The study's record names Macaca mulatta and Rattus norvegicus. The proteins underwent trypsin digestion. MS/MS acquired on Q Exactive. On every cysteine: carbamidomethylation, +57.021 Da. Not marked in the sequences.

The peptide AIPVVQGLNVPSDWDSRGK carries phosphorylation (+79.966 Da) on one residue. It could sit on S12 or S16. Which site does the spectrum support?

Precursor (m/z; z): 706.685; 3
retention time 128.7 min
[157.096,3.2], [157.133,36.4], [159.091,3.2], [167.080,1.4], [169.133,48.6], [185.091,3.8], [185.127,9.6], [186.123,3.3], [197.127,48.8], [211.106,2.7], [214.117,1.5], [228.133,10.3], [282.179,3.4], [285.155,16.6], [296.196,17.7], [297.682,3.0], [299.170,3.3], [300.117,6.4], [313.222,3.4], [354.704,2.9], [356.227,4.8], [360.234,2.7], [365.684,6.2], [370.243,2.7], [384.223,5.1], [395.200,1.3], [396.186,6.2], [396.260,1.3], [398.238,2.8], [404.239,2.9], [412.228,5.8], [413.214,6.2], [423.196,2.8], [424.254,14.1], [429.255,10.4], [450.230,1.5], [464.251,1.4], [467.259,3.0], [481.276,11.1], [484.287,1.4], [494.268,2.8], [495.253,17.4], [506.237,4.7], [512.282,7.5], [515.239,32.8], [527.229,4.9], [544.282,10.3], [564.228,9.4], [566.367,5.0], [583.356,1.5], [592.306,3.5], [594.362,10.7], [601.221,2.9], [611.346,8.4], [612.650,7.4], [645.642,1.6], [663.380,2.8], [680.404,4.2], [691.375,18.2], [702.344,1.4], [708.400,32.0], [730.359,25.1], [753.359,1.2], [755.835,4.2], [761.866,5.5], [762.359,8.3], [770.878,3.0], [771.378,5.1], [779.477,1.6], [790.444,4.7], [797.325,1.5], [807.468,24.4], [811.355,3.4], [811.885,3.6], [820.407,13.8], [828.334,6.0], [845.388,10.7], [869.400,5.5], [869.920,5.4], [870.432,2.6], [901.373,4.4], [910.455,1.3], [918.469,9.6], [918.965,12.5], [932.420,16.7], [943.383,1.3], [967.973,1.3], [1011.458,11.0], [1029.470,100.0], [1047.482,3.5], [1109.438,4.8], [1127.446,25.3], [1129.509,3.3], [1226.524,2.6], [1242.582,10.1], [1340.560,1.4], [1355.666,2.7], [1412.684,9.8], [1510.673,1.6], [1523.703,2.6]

The modification lies on S16, hence AIPVVQGLNVPSDWDS(+79.97)RGK. ion(s): y4 at 527.229, y6 at 828.334 and y7 at 943.383 | fits: S16 | does not fit: S12.

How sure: near certain
Labelled peaks:
y3: 360.23
y4: 527.23
y6: 828.33
y7: 943.38
y9: 1127.45
y9 2+: 564.23
y10: 1226.52
y11: 1340.56
y13: 1510.67
y13 2+: 755.84
y15 2+: 869.40
b2: 185.13
b3: 282.18
y2-H2O: 186.12
y4-H3PO4: 429.26
y5-H3PO4: 544.28
y6-H3PO4: 730.36
y6-H3PO4 2+: 365.68
y7-H3PO4: 845.39
y7-H3PO4 2+: 423.20
y8-H3PO4: 932.42
y9-H3PO4: 1029.47
y9-H2O: 1109.44
y9-H3PO4 2+: 515.24
y11-H3PO4: 1242.58
y12-H3PO4: 1355.67
y13-H3PO4: 1412.68
y14-H3PO4 2+: 770.88
y14-NH3 2+: 811.36
y15-H3PO4 2+: 820.41
y17-H3PO4 2+: 918.47
a2: 157.13
internal PS-CO: 157.10
internal PS-H2O: 167.08
internal PV-CO: 169.13
internal PS: 185.09
internal PV: 197.13
internal NV: 214.12
internal VQ: 228.13
internal VQG: 285.16
internal PVV: 296.20
internal QGL: 299.17
internal PSD: 300.12
internal VVQG: 384.22
internal VQGL: 398.24
internal QGLN: 413.21
internal PVVQ: 424.25
internal PVVQG: 481.28
internal PVVQGL: 594.36
internal PSDWD: 601.22
W immonium: 159.09
y14-H3PO4 2+ iso1: 771.38
y17-H3PO4 2+ iso1: 918.97